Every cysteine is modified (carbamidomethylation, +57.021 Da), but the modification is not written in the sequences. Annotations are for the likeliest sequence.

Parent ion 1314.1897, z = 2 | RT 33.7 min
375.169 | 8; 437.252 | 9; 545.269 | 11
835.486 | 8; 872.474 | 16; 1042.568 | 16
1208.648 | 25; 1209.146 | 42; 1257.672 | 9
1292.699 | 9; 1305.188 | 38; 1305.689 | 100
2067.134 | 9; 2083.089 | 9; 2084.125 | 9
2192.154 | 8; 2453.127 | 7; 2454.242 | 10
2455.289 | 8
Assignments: 437.252 y3 | 835.486 y6 | 872.474 y14²⁺ | 2083.089 y17 | 1208.648 y20²⁺ | 375.169 b3 | 545.269 b5 | 1305.188 precursor-H2O²⁺ | 1305.689 precursor-NH3²⁺ | 1209.146 y20²⁺ isotope
Best match: NPYVAPIELPLPTEEERLEYVR - very likely, 90%
Share of listed intensity explained: 76%
Bonds covered: 6 of 21
Source protein: Uncharacterized AAA domain-containing protein ycf46 (MXAN_5695, Q1D0J0)
Position in protein: 201-222
Protein's organism: Myxococcus xanthus
Observed mass: 2626.365 Da

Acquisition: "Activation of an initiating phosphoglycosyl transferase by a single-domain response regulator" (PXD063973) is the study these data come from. Sample: Myxococcus xanthus DK 1622. The proteins had been digested by trypsin. Measured on Orbitrap Exploris 480 (HCD).